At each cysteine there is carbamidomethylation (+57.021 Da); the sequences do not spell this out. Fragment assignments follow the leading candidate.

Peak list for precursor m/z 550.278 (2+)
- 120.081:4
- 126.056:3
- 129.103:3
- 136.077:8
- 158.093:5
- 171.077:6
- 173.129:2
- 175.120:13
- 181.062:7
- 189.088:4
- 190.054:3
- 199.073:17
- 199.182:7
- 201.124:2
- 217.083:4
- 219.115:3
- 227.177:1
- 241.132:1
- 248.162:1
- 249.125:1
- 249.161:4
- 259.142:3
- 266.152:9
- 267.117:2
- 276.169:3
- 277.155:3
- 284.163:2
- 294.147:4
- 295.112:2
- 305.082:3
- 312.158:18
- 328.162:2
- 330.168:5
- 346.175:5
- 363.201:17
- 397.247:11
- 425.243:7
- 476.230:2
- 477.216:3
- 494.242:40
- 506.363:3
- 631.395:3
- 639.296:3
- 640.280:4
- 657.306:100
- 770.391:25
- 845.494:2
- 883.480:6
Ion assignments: 175.120 = y1 +R, 276.169 = y2 +T, 363.201 = y3 +S, 494.242 = y4 +M, 657.306 = y5 +Y, 770.391 = y6 +I, 883.480 = y7 +L, 217.083 = b2 +ES, 330.168 = b3 +L, 158.093 = y1-NH3, 259.142 = y2-NH3, 346.175 = y3-NH3, 476.230 = y4-H2O, 477.216 = y4-NH3, 639.296 = y5-H2O, 640.280 = y5-NH3, 199.073 = b2-H2O, 312.158 = b3-H2O, 425.243 = b4-H2O, 189.088 = a2, 173.129 = internal SL-CO, 199.182 = internal LI-CO, 201.124 = internal SL, 227.177 = internal LI, 249.161 = internal IY-CO, 267.117 = internal YM-CO, 277.155 = internal IY, 295.112 = internal YM, 136.077 = Y immonium
Putative peptide: ESLIYMSTR
Match probability: 0.99
Alternative assignments: -
Formula: C47H78N12O16S | Calculated mass: 1098.5379 Da | Share of listed intensity explained: 82% | Protein's organism: Homo sapiens

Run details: Sample organism: Homo sapiens. Fragmentation technique: HCD.